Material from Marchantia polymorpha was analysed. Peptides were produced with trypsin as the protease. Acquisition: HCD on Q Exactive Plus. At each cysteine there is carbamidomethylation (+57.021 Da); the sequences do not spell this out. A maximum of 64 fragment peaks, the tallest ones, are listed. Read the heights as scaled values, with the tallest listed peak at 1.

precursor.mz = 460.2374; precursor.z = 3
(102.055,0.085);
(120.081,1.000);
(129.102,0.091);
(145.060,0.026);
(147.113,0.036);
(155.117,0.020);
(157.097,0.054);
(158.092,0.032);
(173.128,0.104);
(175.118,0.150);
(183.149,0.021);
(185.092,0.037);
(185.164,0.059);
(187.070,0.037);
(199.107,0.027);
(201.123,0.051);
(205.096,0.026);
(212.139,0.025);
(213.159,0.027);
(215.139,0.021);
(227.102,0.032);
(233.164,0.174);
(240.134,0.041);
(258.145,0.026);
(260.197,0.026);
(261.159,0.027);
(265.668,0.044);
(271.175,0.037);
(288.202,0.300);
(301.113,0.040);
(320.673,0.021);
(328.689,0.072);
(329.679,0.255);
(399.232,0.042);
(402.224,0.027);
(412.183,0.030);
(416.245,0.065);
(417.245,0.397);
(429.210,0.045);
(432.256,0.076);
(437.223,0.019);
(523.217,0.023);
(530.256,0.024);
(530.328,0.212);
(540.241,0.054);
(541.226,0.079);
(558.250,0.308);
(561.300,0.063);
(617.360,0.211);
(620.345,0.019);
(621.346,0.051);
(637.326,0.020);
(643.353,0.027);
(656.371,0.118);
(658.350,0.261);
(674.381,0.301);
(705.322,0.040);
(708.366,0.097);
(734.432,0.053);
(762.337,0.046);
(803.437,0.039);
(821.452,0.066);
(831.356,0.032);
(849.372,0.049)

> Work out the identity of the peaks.
y1 +R at 175.118 | y2 +L at 288.202 | y3 +E at 417.245 | y4 +L at 530.328 | y4++ at 265.668 | y5 +S at 617.360 | y6 +G at 674.381 | y7 +F at 821.452 | b2 +KE at 258.145 | b4 +NG at 429.210 | b5 +E at 558.250 | b6 +F at 705.322 | b7 +G at 762.337 | b8 +S at 849.372 | y1-NH3 at 158.092 | y2-NH3 at 271.175 | y3-H2O at 399.232 | y6-H2O at 656.371 | y6-H2O++ at 328.689 | y7-H2O at 803.437 | y7-H2O++ at 402.224 | b2-H2O at 240.134 | b4-NH3 at 412.183 | b5-H2O at 540.241 | b5-NH3 at 541.226 | b8-H2O at 831.356 | a5 at 530.256 | internal GS at 145.060 | internal SL-CO at 173.128 | internal GE at 187.070 | internal SL at 201.123 | internal FG at 205.096 | internal ENG at 301.113 | imm. E at 102.055 | imm. F at 120.081

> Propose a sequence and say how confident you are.
KENGEFGSLELR, 99%

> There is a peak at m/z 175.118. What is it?
m/z 175.118 = y1; the last residue (R), charge 1+.

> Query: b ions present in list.
b2, b4, b5, b6, b7 and b8.